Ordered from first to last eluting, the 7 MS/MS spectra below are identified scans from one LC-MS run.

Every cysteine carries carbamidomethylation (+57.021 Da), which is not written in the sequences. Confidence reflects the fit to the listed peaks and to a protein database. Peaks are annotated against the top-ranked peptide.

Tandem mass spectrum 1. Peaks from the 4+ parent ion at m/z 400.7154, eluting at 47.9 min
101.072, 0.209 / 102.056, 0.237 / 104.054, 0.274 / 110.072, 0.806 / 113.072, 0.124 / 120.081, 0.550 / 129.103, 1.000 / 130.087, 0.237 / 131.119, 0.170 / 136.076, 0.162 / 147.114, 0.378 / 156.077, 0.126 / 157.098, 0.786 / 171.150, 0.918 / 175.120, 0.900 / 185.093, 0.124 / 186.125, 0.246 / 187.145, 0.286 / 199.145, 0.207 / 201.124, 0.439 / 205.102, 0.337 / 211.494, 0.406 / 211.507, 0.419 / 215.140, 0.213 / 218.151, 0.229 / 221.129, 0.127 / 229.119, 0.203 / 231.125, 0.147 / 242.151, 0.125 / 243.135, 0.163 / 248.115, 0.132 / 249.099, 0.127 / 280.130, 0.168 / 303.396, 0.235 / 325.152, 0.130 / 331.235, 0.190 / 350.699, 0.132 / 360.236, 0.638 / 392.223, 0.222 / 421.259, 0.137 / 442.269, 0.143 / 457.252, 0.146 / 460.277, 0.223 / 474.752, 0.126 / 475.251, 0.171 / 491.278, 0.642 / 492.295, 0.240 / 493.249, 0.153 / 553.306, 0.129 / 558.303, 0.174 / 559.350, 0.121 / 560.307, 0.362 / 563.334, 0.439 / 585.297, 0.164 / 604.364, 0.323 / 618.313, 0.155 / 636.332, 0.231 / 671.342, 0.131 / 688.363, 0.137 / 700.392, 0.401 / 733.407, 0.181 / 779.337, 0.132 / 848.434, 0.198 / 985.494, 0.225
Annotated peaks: 175.120 -> y1, 360.236 -> y3, 491.278 -> y4, 604.364 -> y5, 733.407 -> y6, 848.434 -> y7, 985.494 -> y8, 493.249 -> y8(2+), 636.332 -> y11(2+), 199.145 -> b2, 171.150 -> a2, 102.056 -> Imm-E, 104.054 -> Imm-M, 110.072 -> Imm-H
Peptide matches:
#1 VVETGKHDELMGKR as its M+1 isotope (0.99)

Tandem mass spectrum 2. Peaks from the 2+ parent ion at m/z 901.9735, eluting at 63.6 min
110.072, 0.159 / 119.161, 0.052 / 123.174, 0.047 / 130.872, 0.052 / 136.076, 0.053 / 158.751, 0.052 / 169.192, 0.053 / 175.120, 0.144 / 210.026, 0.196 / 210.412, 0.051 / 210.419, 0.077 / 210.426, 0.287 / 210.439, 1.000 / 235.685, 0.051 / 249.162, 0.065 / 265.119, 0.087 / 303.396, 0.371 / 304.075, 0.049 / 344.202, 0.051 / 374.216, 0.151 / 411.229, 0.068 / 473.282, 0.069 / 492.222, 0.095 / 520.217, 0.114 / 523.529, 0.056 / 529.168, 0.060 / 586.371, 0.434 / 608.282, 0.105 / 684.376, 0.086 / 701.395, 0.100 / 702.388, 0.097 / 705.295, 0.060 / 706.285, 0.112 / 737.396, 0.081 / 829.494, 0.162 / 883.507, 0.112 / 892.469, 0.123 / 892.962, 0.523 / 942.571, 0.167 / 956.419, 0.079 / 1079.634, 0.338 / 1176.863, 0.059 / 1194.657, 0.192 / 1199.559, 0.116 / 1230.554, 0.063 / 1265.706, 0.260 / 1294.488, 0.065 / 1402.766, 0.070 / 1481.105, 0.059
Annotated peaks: 175.120 -> y1, 374.216 -> y3, 473.282 -> y4, 586.371 -> y5, 701.395 -> y6, 829.494 -> y7, 942.571 -> y8, 1079.634 -> y9, 1194.657 -> y10, 1265.706 -> y11, 1402.766 -> y12, 737.396 -> y13(2+), 608.282 -> b6, 684.376 -> y6-NH3, 520.217 -> b5-NH3, 705.295 -> b7-H2O, 706.285 -> b7-NH3, 956.419 -> b9-NH3, 1199.559 -> b11-NH3, 892.469 -> precursor-H2O(2+), 892.962 -> precursor-NH3(2+), 110.072 -> Imm-H
Peptide matches:
#1 QAEAHADHIKDIVAQR as its M+1 isotope (0.99)

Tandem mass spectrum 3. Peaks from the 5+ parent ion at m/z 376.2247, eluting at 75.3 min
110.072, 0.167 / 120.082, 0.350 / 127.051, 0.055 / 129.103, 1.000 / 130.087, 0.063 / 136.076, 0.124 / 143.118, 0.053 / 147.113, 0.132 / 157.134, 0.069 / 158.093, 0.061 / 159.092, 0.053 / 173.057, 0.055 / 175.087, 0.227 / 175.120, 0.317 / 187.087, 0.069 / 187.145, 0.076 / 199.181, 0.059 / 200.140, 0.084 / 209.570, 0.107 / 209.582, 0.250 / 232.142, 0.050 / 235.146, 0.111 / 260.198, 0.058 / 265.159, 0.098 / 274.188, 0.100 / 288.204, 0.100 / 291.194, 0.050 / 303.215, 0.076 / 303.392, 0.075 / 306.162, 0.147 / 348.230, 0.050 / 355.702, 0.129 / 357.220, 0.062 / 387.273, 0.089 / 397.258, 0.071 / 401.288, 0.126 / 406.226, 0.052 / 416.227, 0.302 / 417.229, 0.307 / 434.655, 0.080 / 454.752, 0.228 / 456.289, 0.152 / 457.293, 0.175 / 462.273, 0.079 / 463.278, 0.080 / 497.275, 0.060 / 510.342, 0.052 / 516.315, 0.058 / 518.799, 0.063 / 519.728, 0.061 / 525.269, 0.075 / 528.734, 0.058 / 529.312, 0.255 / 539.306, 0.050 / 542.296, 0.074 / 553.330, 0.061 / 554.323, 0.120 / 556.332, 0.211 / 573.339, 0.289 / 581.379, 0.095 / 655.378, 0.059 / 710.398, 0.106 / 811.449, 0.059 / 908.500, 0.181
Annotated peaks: 175.120 -> y1, 288.204 -> y2, 401.288 -> y3, 516.315 -> y4, 573.339 -> y5, 710.398 -> y6, 355.702 -> y6(2+), 811.449 -> y7, 406.226 -> y7(2+), 908.500 -> y8, 454.752 -> y8(2+), 518.799 -> y9(2+), 554.323 -> y10(2+), 542.296 -> b5, 655.378 -> b6, 158.093 -> y1-NH3, 525.269 -> b5-NH3, 110.072 -> Imm-H
Peptide matches:
#1 LKENGLLAKPTHGDIIR as its M+2 isotope (0.99)

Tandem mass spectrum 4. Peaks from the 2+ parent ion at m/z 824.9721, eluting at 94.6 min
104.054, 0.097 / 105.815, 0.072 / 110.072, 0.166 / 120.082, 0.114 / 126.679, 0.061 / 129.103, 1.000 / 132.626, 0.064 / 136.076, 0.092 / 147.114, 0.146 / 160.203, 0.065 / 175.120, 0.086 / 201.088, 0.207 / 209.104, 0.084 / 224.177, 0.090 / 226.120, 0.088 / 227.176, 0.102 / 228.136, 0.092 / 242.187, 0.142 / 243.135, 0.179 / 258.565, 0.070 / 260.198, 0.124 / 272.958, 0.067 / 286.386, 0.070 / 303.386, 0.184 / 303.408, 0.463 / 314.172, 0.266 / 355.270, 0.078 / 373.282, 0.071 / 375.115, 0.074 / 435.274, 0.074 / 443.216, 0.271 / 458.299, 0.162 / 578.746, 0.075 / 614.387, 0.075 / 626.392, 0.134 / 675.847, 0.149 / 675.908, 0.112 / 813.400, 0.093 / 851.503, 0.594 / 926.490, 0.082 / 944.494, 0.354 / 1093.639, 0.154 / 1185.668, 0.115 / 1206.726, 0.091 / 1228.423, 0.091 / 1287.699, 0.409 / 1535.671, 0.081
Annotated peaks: 147.114 -> y1, 260.198 -> y2, 458.299 -> y4, 626.392 -> y6, 851.503 -> y9, 1093.639 -> y11, 1206.726 -> y12, 243.135 -> b2, 314.172 -> b3, 443.216 -> b4, 129.103 -> y1-H2O, 242.187 -> y2-H2O, 226.120 -> internal PGA
Peptide matches:
#1 (+27.99)-TIAELNKPGAPAPTLK (0.90)

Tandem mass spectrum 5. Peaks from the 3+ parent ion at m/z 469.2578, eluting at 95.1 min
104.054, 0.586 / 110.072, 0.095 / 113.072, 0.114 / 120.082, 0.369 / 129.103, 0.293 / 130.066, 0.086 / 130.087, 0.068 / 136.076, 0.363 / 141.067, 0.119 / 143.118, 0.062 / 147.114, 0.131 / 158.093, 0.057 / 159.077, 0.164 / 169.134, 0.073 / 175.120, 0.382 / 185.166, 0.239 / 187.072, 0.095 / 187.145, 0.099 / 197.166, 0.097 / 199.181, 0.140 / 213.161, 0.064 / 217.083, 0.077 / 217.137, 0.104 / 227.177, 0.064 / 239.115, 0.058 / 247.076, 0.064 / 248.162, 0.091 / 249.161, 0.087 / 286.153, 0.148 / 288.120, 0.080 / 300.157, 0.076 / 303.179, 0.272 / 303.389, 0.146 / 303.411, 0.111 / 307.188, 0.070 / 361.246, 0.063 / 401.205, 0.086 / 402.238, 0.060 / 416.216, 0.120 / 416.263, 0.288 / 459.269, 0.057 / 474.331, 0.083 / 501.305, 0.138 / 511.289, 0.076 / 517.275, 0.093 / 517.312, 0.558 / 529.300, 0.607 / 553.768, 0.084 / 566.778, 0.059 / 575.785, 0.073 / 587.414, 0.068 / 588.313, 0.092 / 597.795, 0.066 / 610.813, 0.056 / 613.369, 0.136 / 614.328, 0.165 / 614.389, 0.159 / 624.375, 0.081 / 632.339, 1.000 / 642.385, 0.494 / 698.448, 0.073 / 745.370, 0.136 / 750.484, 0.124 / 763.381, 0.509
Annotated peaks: 175.120 -> y1, 303.179 -> y2, 416.263 -> y3, 517.312 -> y4, 632.339 -> y5, 763.381 -> y6, 588.313 -> y10(2+), 416.216 -> b4, 529.300 -> b5, 642.385 -> b6, 158.093 -> y1-NH3, 286.153 -> y2-NH3, 614.328 -> y5-H2O, 745.370 -> y6-H2O, 511.289 -> b5-H2O, 624.375 -> b6-H2O, 501.305 -> a5, 614.389 -> a6, 159.077 -> internal DA-CO, 187.072 -> internal DA, 199.181 -> internal LL-CO, 217.083 -> internal TD, 227.177 -> internal LL, 247.076 -> internal MD, 288.120 -> internal TDA, 300.157 -> internal DAL, 401.205 -> internal TDAL, 104.054 -> Imm-M
Peptide matches:
#1 KTDALLMDTLQR as its M+1 isotope (0.99)

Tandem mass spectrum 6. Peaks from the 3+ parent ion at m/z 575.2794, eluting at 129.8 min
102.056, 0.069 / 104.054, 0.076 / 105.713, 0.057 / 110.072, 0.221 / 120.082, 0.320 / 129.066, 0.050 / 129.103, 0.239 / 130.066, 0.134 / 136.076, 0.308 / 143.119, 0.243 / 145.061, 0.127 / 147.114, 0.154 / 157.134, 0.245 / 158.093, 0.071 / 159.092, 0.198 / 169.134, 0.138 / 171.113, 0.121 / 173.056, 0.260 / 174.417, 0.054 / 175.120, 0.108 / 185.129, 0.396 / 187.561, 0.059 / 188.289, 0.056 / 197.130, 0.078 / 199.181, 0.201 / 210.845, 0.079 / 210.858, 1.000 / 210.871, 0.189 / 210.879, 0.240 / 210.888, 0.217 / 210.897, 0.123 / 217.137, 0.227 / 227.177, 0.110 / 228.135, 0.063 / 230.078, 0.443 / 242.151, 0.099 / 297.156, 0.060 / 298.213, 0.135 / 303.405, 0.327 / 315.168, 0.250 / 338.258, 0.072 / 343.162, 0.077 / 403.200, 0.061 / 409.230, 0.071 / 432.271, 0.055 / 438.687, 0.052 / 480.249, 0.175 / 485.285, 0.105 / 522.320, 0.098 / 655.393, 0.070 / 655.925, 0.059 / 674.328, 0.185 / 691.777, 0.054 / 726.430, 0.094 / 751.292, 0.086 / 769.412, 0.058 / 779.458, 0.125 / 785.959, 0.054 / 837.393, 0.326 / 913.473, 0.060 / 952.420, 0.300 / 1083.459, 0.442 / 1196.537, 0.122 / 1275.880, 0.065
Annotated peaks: 147.114 -> y1, 480.249 -> y4, 674.328 -> y6, 837.393 -> y7, 952.420 -> y8, 1083.459 -> y9, 1196.537 -> y10, 173.056 -> b2, 230.078 -> b3, 343.162 -> b4, 129.103 -> y1-H2O, 315.168 -> y3-H2O, 145.061 -> a2, 228.135 -> internal GGI, 242.151 -> internal GIA, 298.213 -> internal IAL, 102.056 -> Imm-E, 104.054 -> Imm-M, 110.072 -> Imm-H, 120.082 -> Imm-F, 136.076 -> Imm-Y
Peptide matches:
#1 DGGIALIMDYGHFGEK as its M+1 isotope (0.99)

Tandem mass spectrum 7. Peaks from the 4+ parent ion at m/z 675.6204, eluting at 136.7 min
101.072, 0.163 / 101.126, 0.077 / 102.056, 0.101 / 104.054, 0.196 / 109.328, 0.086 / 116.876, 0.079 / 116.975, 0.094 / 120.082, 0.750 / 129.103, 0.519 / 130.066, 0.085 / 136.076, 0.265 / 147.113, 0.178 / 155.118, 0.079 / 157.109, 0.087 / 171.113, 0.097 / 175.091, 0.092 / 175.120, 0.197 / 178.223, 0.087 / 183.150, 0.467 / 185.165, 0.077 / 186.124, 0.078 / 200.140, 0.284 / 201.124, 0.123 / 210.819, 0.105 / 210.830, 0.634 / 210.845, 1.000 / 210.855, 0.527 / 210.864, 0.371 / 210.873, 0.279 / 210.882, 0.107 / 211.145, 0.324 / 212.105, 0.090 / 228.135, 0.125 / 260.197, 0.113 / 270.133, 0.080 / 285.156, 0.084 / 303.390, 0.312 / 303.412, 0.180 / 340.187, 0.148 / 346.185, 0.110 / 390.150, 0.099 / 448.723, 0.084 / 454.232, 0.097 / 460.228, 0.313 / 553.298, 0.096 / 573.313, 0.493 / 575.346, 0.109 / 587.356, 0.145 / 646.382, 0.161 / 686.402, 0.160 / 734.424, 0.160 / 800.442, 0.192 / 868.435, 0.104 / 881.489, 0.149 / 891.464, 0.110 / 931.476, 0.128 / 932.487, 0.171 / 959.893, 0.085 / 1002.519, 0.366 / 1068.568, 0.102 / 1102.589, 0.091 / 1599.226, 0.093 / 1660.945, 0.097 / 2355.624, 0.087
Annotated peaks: 175.120 -> y1, 346.185 -> y3, 460.228 -> y4, 573.313 -> y5, 686.402 -> y6, 800.442 -> y7, 931.476 -> y8, 1002.519 -> y9, 211.145 -> b2, 157.109 -> y1-H2O, 183.150 -> a2, 340.187 -> internal PIE, 454.232 -> internal PIEN, 553.298 -> internal PIENV, 102.056 -> Imm-E, 104.054 -> Imm-M, 120.082 -> Imm-F, 932.487 -> y8+i
Peptide matches:
#1 IPIENVLGKEGDGFKVAMNILNNGR as its M+1 isotope (0.85)

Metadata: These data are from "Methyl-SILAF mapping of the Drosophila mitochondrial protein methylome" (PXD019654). The origin of the sample is Drosophila melanogaster. Digestion was done with trypsin. The peptide ions were fragmented by HCD.